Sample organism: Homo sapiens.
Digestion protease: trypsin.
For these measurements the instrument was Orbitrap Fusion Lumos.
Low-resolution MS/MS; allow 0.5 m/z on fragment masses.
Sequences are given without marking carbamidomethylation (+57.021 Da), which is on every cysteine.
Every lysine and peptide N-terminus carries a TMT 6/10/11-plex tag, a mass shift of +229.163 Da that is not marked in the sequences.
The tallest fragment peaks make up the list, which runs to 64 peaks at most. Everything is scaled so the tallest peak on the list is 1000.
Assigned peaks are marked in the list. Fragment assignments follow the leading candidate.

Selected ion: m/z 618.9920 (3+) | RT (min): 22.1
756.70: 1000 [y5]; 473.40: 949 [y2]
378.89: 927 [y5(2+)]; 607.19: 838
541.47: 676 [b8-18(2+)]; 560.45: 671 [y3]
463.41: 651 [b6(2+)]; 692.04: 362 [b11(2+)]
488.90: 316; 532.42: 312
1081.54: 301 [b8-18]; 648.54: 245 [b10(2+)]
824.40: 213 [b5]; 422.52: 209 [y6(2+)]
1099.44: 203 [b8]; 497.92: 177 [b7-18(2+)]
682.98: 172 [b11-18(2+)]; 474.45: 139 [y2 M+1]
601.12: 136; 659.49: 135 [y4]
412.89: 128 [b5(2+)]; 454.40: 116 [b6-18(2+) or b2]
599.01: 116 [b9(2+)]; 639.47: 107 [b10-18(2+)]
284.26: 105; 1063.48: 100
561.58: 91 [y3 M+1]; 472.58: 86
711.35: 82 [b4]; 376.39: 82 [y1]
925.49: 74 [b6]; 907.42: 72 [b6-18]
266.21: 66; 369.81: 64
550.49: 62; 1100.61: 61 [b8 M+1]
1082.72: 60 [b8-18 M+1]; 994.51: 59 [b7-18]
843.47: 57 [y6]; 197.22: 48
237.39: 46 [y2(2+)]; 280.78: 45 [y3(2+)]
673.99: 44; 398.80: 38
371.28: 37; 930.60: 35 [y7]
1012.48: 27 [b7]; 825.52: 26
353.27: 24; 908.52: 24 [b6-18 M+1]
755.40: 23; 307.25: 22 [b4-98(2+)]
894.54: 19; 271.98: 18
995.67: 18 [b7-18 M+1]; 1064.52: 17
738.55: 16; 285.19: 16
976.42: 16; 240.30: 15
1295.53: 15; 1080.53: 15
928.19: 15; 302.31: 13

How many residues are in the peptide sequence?
Residue count: 13.

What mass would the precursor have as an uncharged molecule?
The m/z less the proton mass (1.00728), all multiplied by 3, is 1853.954 Da.

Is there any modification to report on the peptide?
Yes, this peptide carries phosphorylation on S1.

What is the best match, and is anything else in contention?
S(ph)GEQITSSPVSPK (very high, 99%)

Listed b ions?
b4, b5, b6, b7, b8, b9, b10 and b11.

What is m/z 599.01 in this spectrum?
What appears at m/z 599.01 is b9(2+), namely the first 9 residues (SGEQITSSP), charge 2+.

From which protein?
Inositol hexakisphosphate and diphosphoinositol-pentakisphosphate kinase 2 (PPIP5K2, O43314), residues 1006 to 1018.